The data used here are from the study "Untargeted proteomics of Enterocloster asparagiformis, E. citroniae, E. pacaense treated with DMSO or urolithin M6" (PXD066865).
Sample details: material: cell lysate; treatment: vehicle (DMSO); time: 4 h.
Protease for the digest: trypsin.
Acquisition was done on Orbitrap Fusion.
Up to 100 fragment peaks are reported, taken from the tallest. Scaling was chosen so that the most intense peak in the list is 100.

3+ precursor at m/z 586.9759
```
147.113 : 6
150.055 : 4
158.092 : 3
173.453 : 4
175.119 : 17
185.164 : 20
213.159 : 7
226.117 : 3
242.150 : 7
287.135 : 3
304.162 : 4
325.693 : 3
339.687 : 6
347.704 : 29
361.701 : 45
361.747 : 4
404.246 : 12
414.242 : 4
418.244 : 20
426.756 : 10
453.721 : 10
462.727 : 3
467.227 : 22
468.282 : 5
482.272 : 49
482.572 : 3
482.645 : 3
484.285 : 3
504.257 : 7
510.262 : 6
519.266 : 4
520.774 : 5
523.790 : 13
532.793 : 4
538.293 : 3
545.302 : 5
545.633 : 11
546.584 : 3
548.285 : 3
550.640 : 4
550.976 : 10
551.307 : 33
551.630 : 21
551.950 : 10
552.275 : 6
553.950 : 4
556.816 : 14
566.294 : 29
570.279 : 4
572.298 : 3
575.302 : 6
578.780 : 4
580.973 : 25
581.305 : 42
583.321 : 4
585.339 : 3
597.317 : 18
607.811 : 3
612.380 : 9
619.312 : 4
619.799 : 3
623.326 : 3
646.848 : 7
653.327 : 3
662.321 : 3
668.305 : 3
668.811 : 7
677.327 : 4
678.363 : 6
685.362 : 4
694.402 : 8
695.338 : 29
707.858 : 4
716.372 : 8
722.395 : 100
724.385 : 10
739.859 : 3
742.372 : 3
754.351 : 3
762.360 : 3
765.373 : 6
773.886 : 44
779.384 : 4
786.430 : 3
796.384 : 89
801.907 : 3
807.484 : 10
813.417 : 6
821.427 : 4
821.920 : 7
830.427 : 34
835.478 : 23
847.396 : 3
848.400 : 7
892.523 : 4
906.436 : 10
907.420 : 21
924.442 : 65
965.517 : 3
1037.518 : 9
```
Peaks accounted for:
y1+ +R 175.119
y2+ +E 304.162
y3+ +Y 467.227
y4+ +V 566.294
y5+ +E 695.338
y6+ +T 796.384
y7+ +Q 924.442
y7++ 462.727
y8+ +I 1037.518
y8++ 519.266
y11++ +RTH 716.372
y12++ +D 773.886
y13++ +L 830.427
y13+++ 553.950
b2+ +VL 213.159
b4+ +DR 484.285
b5+ +T 585.339
b6+ +H 722.395
b6++ 361.701
b7+ +I 835.478
b7++ 418.244
b8++ +Q 482.272
b9++ +T 532.793
b10++ +E 597.317
b11++ +V 646.848
y1-NH3+ 158.092
y2-NH3+ 287.135
y4-H2O+ 548.285
y5-H2O+ 677.327
y7-H2O+ 906.436
y7-NH3+ 907.420
y7-H2O++ 453.721
y8-H2O++ 510.262
y11-NH3++ 707.858
y12-NH3++ 765.373
y13-H2O++ 821.427
y13-NH3++ 821.920
b9-H2O++ 523.790
a2+ 185.164
a6+ 694.402
a7+ 807.484
prec-H2O+++ 580.973
prec-NH3+++ 581.305
IQ internal 242.150
Proposed sequence: VLDRTHIQTEVYER (almost certain)
Modifications: none
Monoisotopic mass: 1757.9060 Da
Precursor mass error: -0.1 ppm
Share of listed intensity explained: 71%
Backbone bonds with an ion: 13 of 13
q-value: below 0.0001
Observed mass: 1757.906 Da
Residues the ladder does not order: none